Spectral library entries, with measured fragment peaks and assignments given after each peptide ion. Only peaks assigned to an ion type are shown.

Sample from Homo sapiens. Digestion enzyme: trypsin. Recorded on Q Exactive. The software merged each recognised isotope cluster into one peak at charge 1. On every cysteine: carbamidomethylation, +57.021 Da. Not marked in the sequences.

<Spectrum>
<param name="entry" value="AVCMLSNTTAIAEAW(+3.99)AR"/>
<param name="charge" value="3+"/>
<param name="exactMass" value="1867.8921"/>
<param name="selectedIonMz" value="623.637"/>
<masses>183.077 185.129 198.088 201.087 216.098 217.137 229.130 245.133 246.156 260.106 262.119 264.083 272.125 292.079 314.170 331.143 385.206 405.162 416.217 419.203 436.230 462.187 492.194 507.268 575.274 618.297 636.310 707.349 820.432 891.466 992.512</masses>
<heights>2 3 2 7 2 4 2 2 5 2 7 9 3 17 3 20 1 10 2 20 9 7 3 37 4 2 46 100 46 34 11</heights>
<assignment>"int AE-H2O" "int AI" "int NT-H2O" "int AE" "int NT" "int ML-CO" "y2-NH3" "int ML" "y2" "int VC" "int AW(+3.99)" "int CM-CO" "int AEA" "int CM" "int IAE" "b3" "int AIAE" "int CML" "int LSNT" "y3-NH3" "y3" "b4" "int CMLS" "y4" "b5" "y5-H2O" "y5" "y6" "y7" "y8" "y9"</assignment>
</Spectrum>
Confidence: very likely